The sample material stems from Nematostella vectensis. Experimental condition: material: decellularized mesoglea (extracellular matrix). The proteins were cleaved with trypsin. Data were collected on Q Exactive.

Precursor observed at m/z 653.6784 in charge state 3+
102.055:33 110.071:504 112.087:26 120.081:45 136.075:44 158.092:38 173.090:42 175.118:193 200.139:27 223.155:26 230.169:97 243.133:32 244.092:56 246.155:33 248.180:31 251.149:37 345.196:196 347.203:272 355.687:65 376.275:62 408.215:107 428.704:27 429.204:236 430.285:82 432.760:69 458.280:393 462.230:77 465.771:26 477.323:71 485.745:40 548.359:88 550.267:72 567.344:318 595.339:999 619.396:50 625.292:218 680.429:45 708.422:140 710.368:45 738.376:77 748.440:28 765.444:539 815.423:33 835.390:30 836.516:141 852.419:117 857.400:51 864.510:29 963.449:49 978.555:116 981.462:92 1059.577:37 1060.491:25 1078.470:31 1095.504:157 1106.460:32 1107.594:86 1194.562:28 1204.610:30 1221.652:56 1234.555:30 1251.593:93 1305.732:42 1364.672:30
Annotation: imm. E (102.06); imm. H (110.07); imm. R-NH3 (112.09); imm. Y (136.08); y1-NH3 (158.09); int. TA (173.09); y1 (175.12); int. IH-CO (223.16); whole tag (230.17); int. NE (244.09); y2 (246.16); int. IH (251.15); b1 (345.20); y3 (347.20); a2 (430.29); b6²⁺ (432.76); b2 (458.28); y4 (462.23); a3 (567.34); b3 (595.34); y5 (625.29); a4 (680.43); b4 (708.42); y6 (738.38); b5 (765.44); y7-NH3 (835.39); a6 (836.52); y7 (852.42); b6 (864.51); y8-H2O (963.45); b7 (978.56); y8 (981.46); y9-NH3 (1078.47); y9 (1095.50); b8 (1107.59); y10 (1194.56); b9-NH3 (1204.61); y11 (1251.59); y12 (1364.67)
Possible peptides:
  [+229.1629]-DIHLGVNENIYDTAR	0.99
Modifications: a TMT 6/10/11-plex tag on the N-terminus
Explained intensity: 80%
Bond coverage: 14 of 14
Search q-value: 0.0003
Protein match: ornithine carbamoyltransferase (NEMVEDRAFT_v1g182282, A7RV06)
Position in protein: 130-144
Taxon: Nematostella vectensis
Neutral mass: 1958.013 Da